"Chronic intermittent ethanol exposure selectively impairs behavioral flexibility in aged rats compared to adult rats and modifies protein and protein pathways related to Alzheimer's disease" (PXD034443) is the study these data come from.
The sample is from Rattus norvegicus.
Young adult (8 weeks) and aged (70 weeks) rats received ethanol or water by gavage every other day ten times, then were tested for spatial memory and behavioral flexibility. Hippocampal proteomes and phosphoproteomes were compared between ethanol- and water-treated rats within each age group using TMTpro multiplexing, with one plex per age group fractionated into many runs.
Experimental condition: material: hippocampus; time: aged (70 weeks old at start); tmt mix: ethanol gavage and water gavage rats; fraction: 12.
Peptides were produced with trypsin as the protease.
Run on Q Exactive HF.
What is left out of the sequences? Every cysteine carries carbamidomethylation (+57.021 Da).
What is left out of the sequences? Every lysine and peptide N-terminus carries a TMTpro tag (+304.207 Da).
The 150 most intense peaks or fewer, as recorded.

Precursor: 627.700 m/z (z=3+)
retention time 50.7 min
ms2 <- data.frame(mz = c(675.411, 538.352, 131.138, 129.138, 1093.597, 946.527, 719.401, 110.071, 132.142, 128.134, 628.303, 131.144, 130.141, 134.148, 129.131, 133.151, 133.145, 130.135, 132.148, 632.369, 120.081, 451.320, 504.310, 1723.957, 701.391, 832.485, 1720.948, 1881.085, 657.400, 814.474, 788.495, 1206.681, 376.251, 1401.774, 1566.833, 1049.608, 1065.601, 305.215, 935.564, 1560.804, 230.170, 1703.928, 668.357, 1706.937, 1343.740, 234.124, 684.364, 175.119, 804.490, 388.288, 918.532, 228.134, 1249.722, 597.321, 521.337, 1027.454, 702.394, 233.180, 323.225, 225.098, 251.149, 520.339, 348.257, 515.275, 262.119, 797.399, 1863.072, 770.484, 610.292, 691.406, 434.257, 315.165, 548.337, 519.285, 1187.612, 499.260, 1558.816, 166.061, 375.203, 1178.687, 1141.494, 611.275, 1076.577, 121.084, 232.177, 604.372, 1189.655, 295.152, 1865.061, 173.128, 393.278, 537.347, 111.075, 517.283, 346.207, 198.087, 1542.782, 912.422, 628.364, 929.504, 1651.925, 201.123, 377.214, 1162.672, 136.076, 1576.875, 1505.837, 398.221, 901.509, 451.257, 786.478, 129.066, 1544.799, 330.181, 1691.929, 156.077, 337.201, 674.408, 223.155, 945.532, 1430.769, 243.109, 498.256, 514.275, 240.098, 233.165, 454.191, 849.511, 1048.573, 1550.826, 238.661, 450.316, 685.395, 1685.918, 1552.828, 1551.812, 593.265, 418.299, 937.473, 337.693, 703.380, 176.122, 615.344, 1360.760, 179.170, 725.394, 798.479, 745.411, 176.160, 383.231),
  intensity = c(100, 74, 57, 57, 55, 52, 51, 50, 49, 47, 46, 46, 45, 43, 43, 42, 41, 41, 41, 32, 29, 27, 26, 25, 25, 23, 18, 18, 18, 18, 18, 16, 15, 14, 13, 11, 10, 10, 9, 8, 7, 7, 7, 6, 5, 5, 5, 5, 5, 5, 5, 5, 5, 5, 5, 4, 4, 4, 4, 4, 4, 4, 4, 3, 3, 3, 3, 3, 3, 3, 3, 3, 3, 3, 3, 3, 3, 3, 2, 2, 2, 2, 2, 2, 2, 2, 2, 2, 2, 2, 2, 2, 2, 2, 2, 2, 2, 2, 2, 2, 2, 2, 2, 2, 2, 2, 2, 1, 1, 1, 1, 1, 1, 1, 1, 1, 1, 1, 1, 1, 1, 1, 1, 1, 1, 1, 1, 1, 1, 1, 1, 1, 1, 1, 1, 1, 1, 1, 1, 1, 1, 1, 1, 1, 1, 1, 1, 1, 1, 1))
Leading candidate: AQQSLNFIHSK, 99%
PTMs: only the fixed ones
Chemical formula: C72[13C]14H139N19[15N]4O23
Theoretical neutral mass: 1880.0765 Da
Matched intensity: 82%
Backbone bonds with an ion: 10 of 10
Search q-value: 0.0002
Taxon: Rattus norvegicus
Observed mass: 1880.078 Da
Residues the ladder does not order: none
Assigned peaks:
mz,ion
451.320,y1
538.352,y2
675.411,y3
788.495,y4
935.564,y5
1049.608,y6
1249.722,y8
1505.837,y10
376.251,b1
504.310,b2
632.369,b3
719.401,b4
832.485,b5
946.527,b6
1093.597,b7
1206.681,b8
1343.740,b9
1430.769,b10
520.339,y2-H2O
657.400,y3-H2O
770.484,y4-H2O
918.532,y5-NH3
1360.760,y9-NH3
615.344,b3-NH3
701.391,b4-H2O
814.474,b5-H2O
929.504,b6-NH3
1076.577,b7-NH3
1189.655,b8-NH3
348.257,a1
604.372,a3
691.406,a4
804.490,a5
1065.601,a7
1178.687,a8
1881.085,precursor
173.128,internal SL-CO
201.123,internal SL
223.155,internal IH-CO
225.098,internal HS
228.134,internal LN
234.124,internal NF-CO
251.149,internal IH
262.119,internal NF
315.165,internal SLN
375.203,internal LNF
398.221,internal FIH
110.071,imm H
120.081,imm F
305.215,cleaved tag
128.134,reporter
129.131,reporter
129.138,reporter
130.135,reporter
130.141,reporter
131.138,reporter
131.144,reporter
132.142,reporter
132.148,reporter
133.145,reporter
133.151,reporter
134.148,reporter
111.075,imm H isotope
121.084,imm F isotope
702.394,b4-H2O isotope